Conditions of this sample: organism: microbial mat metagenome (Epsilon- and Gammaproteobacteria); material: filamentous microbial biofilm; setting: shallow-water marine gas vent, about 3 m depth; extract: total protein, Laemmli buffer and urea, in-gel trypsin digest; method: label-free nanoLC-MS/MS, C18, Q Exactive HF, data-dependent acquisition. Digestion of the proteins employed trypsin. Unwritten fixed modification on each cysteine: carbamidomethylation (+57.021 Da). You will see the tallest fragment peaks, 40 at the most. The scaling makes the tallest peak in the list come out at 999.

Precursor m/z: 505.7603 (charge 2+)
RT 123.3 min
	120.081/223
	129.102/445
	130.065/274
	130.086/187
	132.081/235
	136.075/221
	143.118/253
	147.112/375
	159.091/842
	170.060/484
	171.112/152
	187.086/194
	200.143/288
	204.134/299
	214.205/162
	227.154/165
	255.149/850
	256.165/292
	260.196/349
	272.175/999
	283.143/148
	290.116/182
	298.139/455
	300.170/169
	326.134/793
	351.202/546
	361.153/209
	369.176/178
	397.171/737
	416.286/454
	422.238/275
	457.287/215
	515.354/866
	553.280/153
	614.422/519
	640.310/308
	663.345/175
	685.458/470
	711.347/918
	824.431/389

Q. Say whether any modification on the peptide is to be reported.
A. The answer is no.

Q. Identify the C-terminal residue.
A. Lysine, written K.

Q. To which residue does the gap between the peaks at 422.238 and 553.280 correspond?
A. Taking the difference yields 131.042, in agreement with methionine (M), residue mass 131.040.

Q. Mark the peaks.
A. 147.112 -> y1; 204.134 -> y2; 351.202 -> y3; 422.238 -> y4; 553.280 -> y5; 640.310 -> y6; 711.347 -> y7; 824.431 -> y8; 300.170 -> b2; 129.102 -> y1-H2O; 130.086 -> y1-NH3; 272.175 -> a2; 290.116 -> internal-ASM; 361.153 -> internal-ASMA; 120.081 -> immonium F; 159.091 -> immonium W

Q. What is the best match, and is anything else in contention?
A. WLASMAFGK [secure, 99%]

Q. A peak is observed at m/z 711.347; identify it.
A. m/z 711.347 is y7: the last 7 residues (ASMAFGK), charge 1+.

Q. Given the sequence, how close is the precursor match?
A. The theoretical value, m/z 505.7600, yields a relative error of +0.5 ppm.

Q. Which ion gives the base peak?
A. Peak m/z 272.175 -> a2: the first 2 residues (WL), charge 1+, minus CO.